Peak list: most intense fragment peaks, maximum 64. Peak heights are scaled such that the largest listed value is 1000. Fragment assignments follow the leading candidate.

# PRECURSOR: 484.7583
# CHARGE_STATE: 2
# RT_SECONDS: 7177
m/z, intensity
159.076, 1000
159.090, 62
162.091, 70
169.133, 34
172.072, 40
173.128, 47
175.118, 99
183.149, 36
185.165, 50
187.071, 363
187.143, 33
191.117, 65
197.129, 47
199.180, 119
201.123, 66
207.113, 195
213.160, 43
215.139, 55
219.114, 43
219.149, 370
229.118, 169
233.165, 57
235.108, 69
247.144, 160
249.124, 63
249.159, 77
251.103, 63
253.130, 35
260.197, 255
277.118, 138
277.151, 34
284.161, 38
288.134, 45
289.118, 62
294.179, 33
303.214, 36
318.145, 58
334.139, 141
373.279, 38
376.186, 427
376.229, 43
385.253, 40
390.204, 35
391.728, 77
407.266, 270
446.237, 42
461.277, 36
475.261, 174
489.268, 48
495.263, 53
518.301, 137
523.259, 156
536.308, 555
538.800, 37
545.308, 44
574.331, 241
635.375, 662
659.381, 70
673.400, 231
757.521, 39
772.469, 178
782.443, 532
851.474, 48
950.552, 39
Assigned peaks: a2 159.076; b2 187.071; AF-CO internal 191.117; VE-CO internal 201.123; AF internal 219.114; FV-CO internal 219.149; VE internal 229.118; FV internal 247.144; EF-CO internal 249.124; y2 260.197; EF internal 277.118; b3 334.139; FVE internal 376.186; EFI internal 390.204; y6^2+ 391.728; y3 407.266; VEFI internal 489.268; y4-H2O 518.301; y4 536.308; y5 635.375; y6 782.443
Candidate: DAFVEFIK - confident
Modifications: none | Calculated monoisotopic mass: 967.5015 Da | Backbone bonds with an ion: 5 of 7 | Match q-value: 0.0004 | Source protein: Ancillary SecYEG translocon subunit/Cell division coordinator CpoB TPR domain-containing protein (aq_1247, O67290) | Residues: 112-119 | Neutral mass: 967.502 Da

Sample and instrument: This one is from Aquifex aeolicus. Proteins were cut into peptides with trypsin. The instrument was Q Exactive, and the fragmentation method was HCD.